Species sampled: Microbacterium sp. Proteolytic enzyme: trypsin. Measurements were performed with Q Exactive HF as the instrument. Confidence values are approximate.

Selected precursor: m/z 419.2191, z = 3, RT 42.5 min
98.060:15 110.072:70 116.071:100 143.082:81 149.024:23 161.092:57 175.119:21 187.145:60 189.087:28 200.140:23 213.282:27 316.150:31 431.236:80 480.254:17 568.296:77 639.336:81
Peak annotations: 175.119 y1 +R, 431.236 y4 +AQG, 568.296 y5 +H, 639.336 y6 +A, 189.087 b2 +ST, 161.092 a2, 316.150 int(LSD), 110.072 immonium H
Interpretation: STLSDLAHAQGR
Confidence in the match: 90%
Modifications: none
Molecular formula: C51H86N18O19
Calculated mass: 1254.6317 Da
Error: +3.0 ppm
Intensity explained: 56%
Bond coverage: 5 of 11
Residues whose order the peaks leave open: S1-T2, L3-L6, A9-G11